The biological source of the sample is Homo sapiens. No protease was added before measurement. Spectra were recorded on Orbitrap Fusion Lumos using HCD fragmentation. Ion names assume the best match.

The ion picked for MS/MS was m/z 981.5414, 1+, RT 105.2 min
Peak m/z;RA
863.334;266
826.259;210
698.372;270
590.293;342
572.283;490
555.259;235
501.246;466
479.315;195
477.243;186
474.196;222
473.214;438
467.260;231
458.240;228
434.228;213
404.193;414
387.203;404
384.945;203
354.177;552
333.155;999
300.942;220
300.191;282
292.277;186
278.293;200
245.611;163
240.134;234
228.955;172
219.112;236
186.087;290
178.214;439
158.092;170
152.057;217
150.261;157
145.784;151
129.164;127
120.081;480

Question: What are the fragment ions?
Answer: 120.081 immonium F | 158.092 a2 | 186.087 b2 | 300.191 int. SVI | 333.155 b3 | 404.193 b4 | 473.214 b5-H2O | 474.196 b5-NH3 | 572.283 b6-H2O | 590.293 b6

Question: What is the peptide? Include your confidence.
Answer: NAFASVILF
How sure: probable

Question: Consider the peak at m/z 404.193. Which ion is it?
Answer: The peak at m/z 404.193 belongs to b4, i.e. the first 4 residues (NAFA), charge 1+.

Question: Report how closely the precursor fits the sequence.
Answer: Using the theoretical m/z of 981.5404, one obtains an error of +1.0 ppm.

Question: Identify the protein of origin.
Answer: Elongation factor 1-gamma (EEF1G, P26641), residues 355 to 363.

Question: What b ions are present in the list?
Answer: b2, b3, b4 and b6.